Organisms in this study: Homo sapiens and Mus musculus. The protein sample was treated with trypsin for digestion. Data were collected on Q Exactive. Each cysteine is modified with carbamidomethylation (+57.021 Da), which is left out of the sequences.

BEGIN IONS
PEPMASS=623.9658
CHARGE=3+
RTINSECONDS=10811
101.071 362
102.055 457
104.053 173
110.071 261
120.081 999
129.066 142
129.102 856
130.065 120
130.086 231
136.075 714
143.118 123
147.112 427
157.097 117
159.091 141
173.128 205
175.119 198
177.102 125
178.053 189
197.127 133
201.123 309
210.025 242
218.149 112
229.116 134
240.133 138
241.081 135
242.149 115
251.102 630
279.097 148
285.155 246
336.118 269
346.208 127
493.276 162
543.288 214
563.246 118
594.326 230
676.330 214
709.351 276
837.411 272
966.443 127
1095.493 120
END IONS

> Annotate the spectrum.
101.071 is immonium Q | 102.055 is immonium E | 120.081 is immonium F | 129.066 is internal GA | 129.102 is y1-H2O | 130.086 is y1-NH3 | 136.075 is immonium Y | 147.112 is y1 | 157.097 is internal GV | 201.123 is y2-NH3 | 218.149 is y2 | 229.116 is internal VE | 242.149 is internal QL | 251.102 is a2 | 279.097 is b2 | 285.155 is internal GVQ | 336.118 is b3 | 346.208 is y3 | 493.276 is y4 | 563.246 is b5 | 594.326 is y5 | 676.330 is b6 | 709.351 is y6 | 837.411 is y8 | 966.443 is y9 | 1095.493 is y10

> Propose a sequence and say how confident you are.
DYGVQLVEEGADTFQAK
Estimated confidence: 0.99
Not ruled out: -